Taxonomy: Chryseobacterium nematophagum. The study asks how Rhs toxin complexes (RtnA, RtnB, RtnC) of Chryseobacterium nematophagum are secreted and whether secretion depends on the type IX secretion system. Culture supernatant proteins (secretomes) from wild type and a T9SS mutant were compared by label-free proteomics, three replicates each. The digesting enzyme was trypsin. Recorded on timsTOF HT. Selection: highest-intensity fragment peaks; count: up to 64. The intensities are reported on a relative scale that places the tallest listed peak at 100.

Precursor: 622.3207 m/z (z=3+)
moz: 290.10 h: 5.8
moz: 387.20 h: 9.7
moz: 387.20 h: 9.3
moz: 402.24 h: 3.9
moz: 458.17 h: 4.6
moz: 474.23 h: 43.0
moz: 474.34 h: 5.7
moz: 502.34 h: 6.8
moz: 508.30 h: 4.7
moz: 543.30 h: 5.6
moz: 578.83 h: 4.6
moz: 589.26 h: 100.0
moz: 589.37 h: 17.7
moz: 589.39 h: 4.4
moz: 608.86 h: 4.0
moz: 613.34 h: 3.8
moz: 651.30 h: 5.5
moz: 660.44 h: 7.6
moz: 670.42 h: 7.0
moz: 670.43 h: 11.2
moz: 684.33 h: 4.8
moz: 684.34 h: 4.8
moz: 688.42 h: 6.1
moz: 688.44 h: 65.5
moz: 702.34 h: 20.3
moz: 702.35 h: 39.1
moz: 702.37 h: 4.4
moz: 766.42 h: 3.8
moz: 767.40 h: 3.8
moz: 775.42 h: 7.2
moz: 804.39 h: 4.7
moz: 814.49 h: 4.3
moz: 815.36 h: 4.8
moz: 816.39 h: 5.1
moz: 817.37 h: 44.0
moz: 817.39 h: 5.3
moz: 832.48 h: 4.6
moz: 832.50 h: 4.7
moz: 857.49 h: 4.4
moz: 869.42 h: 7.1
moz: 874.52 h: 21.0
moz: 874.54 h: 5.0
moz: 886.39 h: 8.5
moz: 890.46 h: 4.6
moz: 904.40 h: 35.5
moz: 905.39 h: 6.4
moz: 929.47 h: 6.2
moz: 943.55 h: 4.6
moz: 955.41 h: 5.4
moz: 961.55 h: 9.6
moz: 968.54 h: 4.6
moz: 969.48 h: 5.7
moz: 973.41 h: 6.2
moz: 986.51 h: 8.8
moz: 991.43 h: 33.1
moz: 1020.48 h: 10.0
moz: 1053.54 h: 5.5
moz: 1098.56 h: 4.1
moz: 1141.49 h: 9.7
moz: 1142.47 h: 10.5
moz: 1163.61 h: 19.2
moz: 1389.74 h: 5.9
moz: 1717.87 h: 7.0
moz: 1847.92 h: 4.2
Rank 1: KILFSVWSSDLDSPDR
Confidence in the match: firm, 99%
Modified residues: none; Chemical formula: C84H129N21O27; Calculated monoisotopic mass: 1863.9367 Da; Mass error: +1.9 ppm; Matched intensity: 64%; Cleavages seen: 10 of 15; Protein's organism: Chryseobacterium nematophagum; Observed mass: 1863.940 Da
Matched peaks:
internal-SSD 290.10
y3 387.20
y4 474.23
a4 474.34
b4 502.34
y5 589.26
b5 589.37
a6 660.44
b6-18 670.43
y6-18 684.33
b6 688.44
y6 702.34
y7 817.37
b7-17 857.49
b7 874.52
y8-18 886.39
y8 904.40
b8-18 943.55
b8 961.55
y9-18 973.41
y9 991.43
b10 1163.61